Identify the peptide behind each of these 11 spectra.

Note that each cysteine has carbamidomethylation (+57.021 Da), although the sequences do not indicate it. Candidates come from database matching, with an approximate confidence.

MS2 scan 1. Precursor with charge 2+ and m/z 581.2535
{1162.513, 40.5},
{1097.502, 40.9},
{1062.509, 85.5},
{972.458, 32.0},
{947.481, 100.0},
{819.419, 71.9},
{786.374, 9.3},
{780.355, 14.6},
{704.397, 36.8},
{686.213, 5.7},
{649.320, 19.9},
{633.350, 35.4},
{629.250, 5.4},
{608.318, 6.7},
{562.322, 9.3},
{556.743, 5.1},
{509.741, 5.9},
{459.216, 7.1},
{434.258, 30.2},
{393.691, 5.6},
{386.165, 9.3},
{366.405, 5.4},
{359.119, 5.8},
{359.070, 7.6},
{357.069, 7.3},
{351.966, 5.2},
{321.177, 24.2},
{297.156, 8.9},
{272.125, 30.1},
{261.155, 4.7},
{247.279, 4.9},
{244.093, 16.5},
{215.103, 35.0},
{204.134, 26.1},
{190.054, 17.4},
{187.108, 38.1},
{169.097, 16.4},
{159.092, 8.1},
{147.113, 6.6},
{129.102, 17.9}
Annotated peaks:
y(1): 147.113
y(2): 204.134
y(6): 649.320
y(7): 786.374
y(7)^2: 393.691
y(8): 972.458
b(1): 190.054
y(1)-H2O: 129.102
y(2)-NH3: 187.108
immonium W: 159.092
Potential peptides: {"(ac)-M(ox)WHTTQDGK": "99%"}
Explained intensity: 21%

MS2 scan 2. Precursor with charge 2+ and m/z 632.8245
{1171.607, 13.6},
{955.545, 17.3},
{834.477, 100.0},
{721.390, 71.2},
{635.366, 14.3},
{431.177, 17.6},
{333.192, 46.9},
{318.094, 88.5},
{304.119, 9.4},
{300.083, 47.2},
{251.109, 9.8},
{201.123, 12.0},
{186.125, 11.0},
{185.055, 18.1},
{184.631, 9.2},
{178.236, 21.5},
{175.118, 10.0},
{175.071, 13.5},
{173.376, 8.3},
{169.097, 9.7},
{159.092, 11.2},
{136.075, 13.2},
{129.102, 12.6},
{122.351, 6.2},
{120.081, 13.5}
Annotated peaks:
y(2): 333.192
y(6): 721.390
y(7): 834.477
b(3): 318.094
b(4): 431.177
y(1)-H2O: 129.102
b(2)-H2O: 185.055
b(3)-H2O: 300.083
a(2): 175.071
LS internal: 201.123
immonium W: 159.092
Potential peptides: {"DSDILSSTIWK": "90%"}
Explained intensity: 72%

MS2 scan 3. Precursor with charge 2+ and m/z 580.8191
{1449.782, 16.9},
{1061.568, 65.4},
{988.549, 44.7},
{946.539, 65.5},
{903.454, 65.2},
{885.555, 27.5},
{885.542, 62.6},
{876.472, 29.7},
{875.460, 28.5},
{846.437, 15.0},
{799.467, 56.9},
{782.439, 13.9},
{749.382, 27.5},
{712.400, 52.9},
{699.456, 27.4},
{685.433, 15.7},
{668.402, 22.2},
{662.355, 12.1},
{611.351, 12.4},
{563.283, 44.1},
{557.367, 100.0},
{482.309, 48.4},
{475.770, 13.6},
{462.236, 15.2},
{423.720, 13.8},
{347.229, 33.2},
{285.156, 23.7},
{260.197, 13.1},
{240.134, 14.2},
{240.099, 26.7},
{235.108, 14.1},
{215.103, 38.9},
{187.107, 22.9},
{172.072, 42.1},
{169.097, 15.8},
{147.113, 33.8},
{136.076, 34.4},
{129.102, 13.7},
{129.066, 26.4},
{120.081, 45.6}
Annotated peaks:
y(1): 147.113
y(2): 260.197
y(3): 347.229
y(5): 557.367
y(6): 685.433
y(7): 799.467
y(8): 946.539
y(9): 1061.568
b(2): 215.103
y(1)-H2O: 129.102
y(6)-NH3: 668.402
y(7)-NH3: 782.439
a(2): 187.107
immonium F: 120.081
Potential peptides: {"VDFNQPISLK": "99%"}
Explained intensity: 42%

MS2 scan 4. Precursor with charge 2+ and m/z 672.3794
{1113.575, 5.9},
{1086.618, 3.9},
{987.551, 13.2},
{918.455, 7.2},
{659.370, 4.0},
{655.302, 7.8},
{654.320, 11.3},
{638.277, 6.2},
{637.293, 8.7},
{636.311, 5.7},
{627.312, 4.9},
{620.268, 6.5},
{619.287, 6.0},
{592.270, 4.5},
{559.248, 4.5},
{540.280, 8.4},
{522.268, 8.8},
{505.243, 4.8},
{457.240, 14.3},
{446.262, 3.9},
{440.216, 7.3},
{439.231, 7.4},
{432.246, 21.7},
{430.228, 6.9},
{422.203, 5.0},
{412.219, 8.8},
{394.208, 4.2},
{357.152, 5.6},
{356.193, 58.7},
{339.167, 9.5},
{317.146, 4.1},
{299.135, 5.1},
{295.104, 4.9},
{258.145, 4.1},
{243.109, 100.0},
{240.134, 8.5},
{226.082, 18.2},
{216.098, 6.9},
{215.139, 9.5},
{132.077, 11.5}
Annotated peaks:
y(4): 432.246
y(6): 659.370
y(9): 987.551
y(10): 1086.618
b(3): 258.145
b(3)-H2O: 240.134
Potential peptides: {"GSIVTNIQVPTSK": "90%"}
Explained intensity: 12%

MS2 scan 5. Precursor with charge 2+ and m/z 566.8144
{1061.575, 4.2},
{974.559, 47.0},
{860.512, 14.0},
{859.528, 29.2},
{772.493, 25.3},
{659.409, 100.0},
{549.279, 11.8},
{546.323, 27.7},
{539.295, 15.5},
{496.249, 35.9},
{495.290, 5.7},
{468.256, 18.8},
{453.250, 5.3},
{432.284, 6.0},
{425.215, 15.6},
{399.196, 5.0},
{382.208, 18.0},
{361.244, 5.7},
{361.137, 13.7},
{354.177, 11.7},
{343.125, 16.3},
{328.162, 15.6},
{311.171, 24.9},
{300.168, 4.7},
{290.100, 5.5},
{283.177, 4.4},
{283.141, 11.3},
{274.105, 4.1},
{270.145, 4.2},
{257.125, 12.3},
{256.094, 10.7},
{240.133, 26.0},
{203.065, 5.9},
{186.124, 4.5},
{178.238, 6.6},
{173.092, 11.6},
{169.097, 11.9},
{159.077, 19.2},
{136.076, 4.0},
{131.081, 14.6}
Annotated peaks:
y(3): 361.244
y(4): 432.284
y(5): 546.323
y(6): 659.409
y(7): 772.493
y(8): 859.528
y(9): 974.559
y(10): 1061.575
b(2): 159.077
b(3): 274.105
b(4): 361.137
b(3)-H2O: 256.094
b(4)-H2O: 343.125
a(2): 131.081
AT internal: 173.092
SD internal: 203.065
SDS internal: 290.100
Potential peptides: {"ASDSILNATIK": "99%"}
Explained intensity: 55%

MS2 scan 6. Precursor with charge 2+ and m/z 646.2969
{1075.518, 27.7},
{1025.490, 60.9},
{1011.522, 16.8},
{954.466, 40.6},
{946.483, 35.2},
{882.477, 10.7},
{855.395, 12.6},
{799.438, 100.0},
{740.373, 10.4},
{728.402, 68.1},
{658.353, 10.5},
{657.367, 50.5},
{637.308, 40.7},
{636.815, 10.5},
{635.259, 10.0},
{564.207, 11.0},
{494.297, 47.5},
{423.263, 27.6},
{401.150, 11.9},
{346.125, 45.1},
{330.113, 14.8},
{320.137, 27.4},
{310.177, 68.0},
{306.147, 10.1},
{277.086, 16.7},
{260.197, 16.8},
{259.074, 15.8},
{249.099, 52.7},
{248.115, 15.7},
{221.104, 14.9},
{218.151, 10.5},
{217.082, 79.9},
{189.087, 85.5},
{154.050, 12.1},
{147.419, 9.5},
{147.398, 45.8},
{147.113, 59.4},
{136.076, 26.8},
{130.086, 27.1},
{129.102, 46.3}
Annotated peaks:
y(1): 147.113
y(2): 310.177
y(3): 423.263
y(4): 494.297
y(5): 657.367
y(6): 728.402
y(7): 799.438
y(8): 946.483
y(9): 1075.518
b(2): 217.082
b(3): 346.125
b(5): 564.207
y(1)-H2O: 129.102
y(1)-NH3: 130.086
y(8)-CH4SO: 882.477
y(9)-CH4SO: 1011.522
a(2): 189.087
EM(ox)-H2O internal: 259.074
EM(ox) internal: 277.086
AAY internal: 306.147
immonium Y: 136.076
Potential peptides: {"SEEM(ox)AAYALYK": "99%"}
Explained intensity: 67%

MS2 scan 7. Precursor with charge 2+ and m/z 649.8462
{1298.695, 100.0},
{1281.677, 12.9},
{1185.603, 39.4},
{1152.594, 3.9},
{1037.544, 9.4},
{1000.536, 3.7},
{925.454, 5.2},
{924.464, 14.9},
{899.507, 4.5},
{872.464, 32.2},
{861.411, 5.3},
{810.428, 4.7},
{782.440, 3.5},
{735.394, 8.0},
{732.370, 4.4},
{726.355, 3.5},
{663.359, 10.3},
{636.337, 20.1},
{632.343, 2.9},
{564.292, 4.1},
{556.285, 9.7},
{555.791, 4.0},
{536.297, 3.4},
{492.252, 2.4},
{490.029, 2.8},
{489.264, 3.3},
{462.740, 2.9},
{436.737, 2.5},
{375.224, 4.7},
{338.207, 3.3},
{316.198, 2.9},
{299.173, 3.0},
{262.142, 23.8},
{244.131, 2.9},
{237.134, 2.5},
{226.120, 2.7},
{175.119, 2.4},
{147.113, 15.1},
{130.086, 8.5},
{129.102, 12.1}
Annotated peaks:
y(1): 147.113
y(2): 262.142
y(3): 375.224
y(4): 489.264
y(5): 636.337
y(7): 872.464
y(7)^2: 436.737
y(8): 1000.536
y(10): 1185.603
b(3): 299.173
b(5): 564.292
b(6): 663.359
b(7): 810.428
b(8): 924.464
b(8)^2: 462.740
b(9): 1037.544
b(10): 1152.594
y(1)-H2O: 129.102
y(1)-NH3: 130.086
y(2)-H2O: 244.131
y(8)-NH3^2: 492.252
y(9)-H2O^2: 555.791
y(9)-NH3^2: 556.285
a(5): 536.297
precursor: 1298.695
HV internal: 237.134
Potential peptides: {"IGQQHVFNIDK": "99%"}
Explained intensity: 84%

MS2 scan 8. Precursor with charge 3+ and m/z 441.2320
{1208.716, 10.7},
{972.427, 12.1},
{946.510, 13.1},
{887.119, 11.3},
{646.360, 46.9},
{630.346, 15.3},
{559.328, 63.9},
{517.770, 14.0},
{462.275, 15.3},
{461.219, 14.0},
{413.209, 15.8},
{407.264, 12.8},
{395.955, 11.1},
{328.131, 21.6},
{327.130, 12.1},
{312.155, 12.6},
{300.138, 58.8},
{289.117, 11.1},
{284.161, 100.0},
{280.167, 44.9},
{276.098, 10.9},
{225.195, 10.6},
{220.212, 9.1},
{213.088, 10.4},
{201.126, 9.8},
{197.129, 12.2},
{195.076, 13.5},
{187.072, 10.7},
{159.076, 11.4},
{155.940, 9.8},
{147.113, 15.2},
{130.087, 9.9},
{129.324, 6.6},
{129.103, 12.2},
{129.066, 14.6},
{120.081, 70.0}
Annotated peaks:
y(1): 147.113
y(4): 462.275
y(5): 559.328
y(5)^2: 280.167
y(6): 646.360
b(2): 129.066
y(1)-H2O: 129.103
y(1)-NH3: 130.087
PAM internal: 300.138
immonium F: 120.081
Potential peptides: {"GAFTGEISPAMIK": "90%"}
Explained intensity: 47%

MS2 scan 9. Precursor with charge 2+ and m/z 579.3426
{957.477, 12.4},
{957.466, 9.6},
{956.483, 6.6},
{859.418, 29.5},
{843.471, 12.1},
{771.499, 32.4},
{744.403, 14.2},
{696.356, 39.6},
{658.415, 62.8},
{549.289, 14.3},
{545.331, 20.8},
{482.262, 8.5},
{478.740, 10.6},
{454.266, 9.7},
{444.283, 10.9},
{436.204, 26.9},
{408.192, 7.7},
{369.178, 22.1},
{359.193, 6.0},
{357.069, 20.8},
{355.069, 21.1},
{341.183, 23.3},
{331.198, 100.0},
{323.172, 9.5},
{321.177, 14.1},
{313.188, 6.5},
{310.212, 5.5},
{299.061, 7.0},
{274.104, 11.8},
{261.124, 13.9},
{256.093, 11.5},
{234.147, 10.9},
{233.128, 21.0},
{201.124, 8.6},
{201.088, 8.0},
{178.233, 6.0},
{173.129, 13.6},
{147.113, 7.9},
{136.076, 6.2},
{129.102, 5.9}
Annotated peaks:
y(1): 147.113
y(2): 234.147
y(3): 331.198
y(4): 444.283
y(5): 545.331
y(6): 658.415
y(7): 771.499
b(3): 274.104
y(1)-H2O: 129.102
y(3)-H2O: 313.188
b(3)-H2O: 256.093
b(4)-H2O: 369.178
b(5)-H2O: 482.262
SL-CO internal: 173.129
SL internal: 201.124
Potential peptides: {"EGSLILTIPSK": "99%"}
Explained intensity: 48%

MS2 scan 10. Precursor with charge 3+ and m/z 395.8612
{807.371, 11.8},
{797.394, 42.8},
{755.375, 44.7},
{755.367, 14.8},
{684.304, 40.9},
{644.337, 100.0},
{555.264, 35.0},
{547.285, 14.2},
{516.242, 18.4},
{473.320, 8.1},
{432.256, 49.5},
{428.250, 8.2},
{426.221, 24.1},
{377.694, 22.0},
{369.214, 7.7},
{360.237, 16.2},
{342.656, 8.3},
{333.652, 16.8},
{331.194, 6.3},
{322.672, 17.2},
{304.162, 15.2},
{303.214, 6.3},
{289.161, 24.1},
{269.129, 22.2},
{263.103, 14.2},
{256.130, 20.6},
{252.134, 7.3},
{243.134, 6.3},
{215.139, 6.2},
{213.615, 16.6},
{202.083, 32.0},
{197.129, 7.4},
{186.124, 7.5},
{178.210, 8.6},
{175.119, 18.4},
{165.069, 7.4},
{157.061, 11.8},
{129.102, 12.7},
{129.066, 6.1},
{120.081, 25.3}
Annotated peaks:
y(1): 175.119
y(2): 289.161
y(3): 426.221
y(3)^2: 213.615
y(4): 555.264
y(5): 684.304
y(5)^2: 342.656
y(6): 797.394
y(7)^3: 304.162
y(4)-H2O^2: 269.129
y(5)-H2O^2: 333.652
Potential peptides: {"M(ox)QILEEHNR": "98%"}
Explained intensity: 34%

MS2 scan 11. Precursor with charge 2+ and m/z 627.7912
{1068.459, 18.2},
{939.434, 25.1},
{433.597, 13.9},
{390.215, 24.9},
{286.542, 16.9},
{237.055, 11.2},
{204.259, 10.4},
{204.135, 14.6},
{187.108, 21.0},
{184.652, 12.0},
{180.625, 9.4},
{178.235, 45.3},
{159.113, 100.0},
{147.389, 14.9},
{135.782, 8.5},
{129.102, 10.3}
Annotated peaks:
y(2): 204.135
y(3): 390.215
y(8): 939.434
b(2): 187.108
y(1)-H2O: 129.102
a(2): 159.113
Potential peptides: {"SVESGNQYWGK": "90%"}
Explained intensity: 55%

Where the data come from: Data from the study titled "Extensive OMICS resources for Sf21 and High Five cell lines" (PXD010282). Organisms in this study: Spodoptera frugiperda and Trichoplusia ni. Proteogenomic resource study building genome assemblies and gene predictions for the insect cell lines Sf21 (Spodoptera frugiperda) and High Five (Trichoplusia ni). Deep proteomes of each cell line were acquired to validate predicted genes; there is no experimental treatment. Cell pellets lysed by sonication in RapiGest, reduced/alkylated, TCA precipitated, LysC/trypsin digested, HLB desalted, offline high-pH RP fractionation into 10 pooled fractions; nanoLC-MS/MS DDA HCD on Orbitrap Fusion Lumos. Cleaved with trypsin. Peaks come from MaxQuant's processed lists, in which most multiply charged fragments are given as 1+.